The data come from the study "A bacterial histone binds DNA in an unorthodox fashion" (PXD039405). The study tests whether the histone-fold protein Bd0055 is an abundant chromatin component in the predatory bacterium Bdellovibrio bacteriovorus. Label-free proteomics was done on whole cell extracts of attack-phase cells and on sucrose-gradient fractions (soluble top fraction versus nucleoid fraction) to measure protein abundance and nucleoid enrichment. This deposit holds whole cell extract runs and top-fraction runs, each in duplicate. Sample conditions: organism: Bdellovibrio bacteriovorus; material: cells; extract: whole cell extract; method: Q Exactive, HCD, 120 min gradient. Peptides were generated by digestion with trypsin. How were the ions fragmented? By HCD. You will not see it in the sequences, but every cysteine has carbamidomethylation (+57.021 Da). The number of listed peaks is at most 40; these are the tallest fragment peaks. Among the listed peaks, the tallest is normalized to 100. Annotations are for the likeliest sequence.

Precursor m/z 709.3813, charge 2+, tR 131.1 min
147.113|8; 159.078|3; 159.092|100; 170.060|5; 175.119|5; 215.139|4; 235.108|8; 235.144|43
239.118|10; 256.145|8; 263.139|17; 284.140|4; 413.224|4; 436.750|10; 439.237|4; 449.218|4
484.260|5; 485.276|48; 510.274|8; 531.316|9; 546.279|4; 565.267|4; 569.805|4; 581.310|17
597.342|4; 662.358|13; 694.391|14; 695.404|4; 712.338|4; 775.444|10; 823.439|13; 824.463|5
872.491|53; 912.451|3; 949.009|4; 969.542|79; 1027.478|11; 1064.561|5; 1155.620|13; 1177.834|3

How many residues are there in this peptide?
12 residues.

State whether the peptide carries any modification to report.
Nope.

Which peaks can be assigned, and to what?
147.113: y1, 531.316: y5, 662.358: y6, 775.444: y7, 872.491: y8, 436.750: y8^2, 969.542: y9, 485.276: y9^2, 1155.620: y10, 263.139: b2, 449.218: b3, 569.805: y10-NH3^2, 235.144: a2, 256.145: internal-WP-CO, 284.140: internal-WP, 413.224: internal-PLMA, 439.237: internal-PPLM, 484.260: internal-PLMAA, 510.274: internal-PPLMA, 581.310: internal-PPLMAA, 597.342: internal-PLMAAI, 159.092: imm W

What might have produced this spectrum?
YVWPPLMAAIEK (99%)

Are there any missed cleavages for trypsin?
None were missed.

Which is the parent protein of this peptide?
ATP synthase subunit b (atpF, P0ABA2, Escherichia coli), residues 24 to 35.

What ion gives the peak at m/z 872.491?
The annotation at m/z 872.491 is y8, which stands for the last 8 residues (PLMAAIEK), charge 1+.